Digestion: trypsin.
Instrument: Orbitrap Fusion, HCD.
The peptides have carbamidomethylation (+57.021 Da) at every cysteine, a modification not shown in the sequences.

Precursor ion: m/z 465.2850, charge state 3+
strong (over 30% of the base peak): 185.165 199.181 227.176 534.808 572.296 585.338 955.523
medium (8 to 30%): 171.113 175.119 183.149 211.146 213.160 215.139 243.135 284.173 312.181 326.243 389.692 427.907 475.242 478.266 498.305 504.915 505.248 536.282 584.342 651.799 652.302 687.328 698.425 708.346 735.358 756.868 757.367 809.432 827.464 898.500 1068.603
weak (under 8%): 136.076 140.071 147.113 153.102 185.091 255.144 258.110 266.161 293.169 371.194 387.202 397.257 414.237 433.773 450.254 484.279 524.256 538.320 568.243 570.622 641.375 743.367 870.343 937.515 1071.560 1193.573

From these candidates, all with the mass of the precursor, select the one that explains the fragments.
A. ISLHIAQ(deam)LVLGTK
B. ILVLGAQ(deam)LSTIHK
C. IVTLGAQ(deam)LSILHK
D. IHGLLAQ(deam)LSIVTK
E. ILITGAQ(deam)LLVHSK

Which one? B, ILVLGAQ(deam)LSTIHK. How many b and y ions does each candidate match? 1 for A, 17 for B, 5 for C, 1 for D and 3 for E.

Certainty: firm, 99%
Matched peaks: 147.113 -> y1, 284.173 -> y2, 397.257 -> y3, 498.305 -> y4, 585.338 -> y5, 293.169 -> y5++, 698.425 -> y6, 827.464 -> y7, 414.237 -> y7++, 898.500 -> y8, 955.523 -> y9, 478.266 -> y9++, 1068.603 -> y10, 534.808 -> y10++, 584.342 -> y11++, 227.176 -> b2, 326.243 -> b3, 266.161 -> y2-H2O, 937.515 -> y9-H2O, 199.181 -> a2, 171.113 -> internal LG, 185.165 -> internal LV-CO, 213.160 -> internal LV, 215.139 -> internal TI, 243.135 -> internal Q(deam)L, 258.110 -> internal GAQ(deam), 371.194 -> internal LGAQ(deam)